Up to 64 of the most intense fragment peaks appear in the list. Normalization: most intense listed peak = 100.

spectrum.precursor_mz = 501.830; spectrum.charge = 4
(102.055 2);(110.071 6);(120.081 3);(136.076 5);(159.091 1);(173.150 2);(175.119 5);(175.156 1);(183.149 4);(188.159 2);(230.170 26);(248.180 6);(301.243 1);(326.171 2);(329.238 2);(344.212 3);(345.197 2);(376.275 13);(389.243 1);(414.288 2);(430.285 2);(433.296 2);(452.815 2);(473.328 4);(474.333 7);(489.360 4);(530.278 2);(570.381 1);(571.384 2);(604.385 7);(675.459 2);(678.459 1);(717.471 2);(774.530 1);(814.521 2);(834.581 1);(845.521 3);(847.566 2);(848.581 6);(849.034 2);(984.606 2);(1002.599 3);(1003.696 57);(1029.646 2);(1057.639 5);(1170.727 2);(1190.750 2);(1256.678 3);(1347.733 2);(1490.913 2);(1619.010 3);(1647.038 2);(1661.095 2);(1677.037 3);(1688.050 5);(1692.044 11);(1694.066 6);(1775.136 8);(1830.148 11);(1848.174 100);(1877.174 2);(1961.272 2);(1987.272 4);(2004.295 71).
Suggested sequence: [+229.1629]-NLK[+229.1629]NEITK[+229.1629]K[+229.1629]
Chance of being right: 90%
Organism: Homo sapiens; Neutral mass: 2003.291 Da; Order not shown by the fragments: L2-K3, N4-E5, T7-K8
Marked peaks: 102.055 is imm. E | 230.170 is intact tag | 344.212 is b1 | 376.275 is y1 | 474.333 is y4++ | 834.581 is y3 | 1029.646 is a5 | 1057.639 is b5 | 1170.727 is b6 | 1190.750 is y6 | 1661.095 is y8 | 2004.295 is precursor

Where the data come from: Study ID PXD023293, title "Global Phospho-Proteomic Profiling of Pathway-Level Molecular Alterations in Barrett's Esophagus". Origin (species): Homo sapiens. The sample: material: esophageal biopsy; multiplexed: Barrett's esophagus, paired adjacent normal and non-Barrett's control biopsies. Digestion was done with trypsin. The measurements were made on Q Exactive HF-X. Charge deconvolution was applied to those fragments whose charge was readable.